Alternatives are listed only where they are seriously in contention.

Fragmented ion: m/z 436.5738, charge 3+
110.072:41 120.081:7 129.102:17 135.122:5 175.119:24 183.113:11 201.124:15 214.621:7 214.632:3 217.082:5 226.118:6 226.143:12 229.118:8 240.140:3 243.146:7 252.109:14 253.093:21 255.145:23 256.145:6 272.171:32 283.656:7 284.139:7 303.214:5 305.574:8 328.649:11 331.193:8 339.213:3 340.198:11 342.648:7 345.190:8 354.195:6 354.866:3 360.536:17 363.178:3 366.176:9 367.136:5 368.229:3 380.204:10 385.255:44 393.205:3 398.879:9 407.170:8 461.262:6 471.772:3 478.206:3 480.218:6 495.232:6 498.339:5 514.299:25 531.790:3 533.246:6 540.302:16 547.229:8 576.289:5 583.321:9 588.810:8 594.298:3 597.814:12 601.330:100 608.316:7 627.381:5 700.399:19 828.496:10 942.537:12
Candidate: LDHNKVSELPR, probability 99%
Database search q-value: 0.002 | Protein: Chondroadherin (Chad, O55226) | Position in protein: 129-139 | Protein's organism: Mus musculus | Termini: one end was not made by the enzyme | Order not shown by the fragments: none
Explained peaks: 110.072 (imm. H); 175.119 (y1); 201.124 (a2); 217.082 (int SE); 229.118 (b2); 243.146 (int NK); 252.109 (int HN); 253.093 (int DH); 255.145 (y2-NH3); 256.145 (y2-NH3 M+1); 272.171 (y2); 345.190 (b6-H2O++); 354.195 (b6++); 360.536 (y9+++); 366.176 (b3); 367.136 (int DHN); 368.229 (y3-NH3); 380.204 (int HNK); 385.255 (y3); 398.879 (y10+++); 471.772 (y8++); 480.218 (b4); 495.232 (int DHNK); 514.299 (y4); 531.790 (y9-NH3++); 540.302 (y9++); 583.321 (y5-H2O); 588.810 (y10-H2O++); 597.814 (y10++); 601.330 (y5); 608.316 (b5); 700.399 (y6); 828.496 (y7); 942.537 (y8)

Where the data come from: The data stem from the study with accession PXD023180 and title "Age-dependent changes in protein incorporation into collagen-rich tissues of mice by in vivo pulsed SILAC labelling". Taxonomy: Mus musculus. Sample conditions: treatment: pulsed SILAC heavy lysine diet. Digestion: trypsin. The experiment used HCD for fragmentation.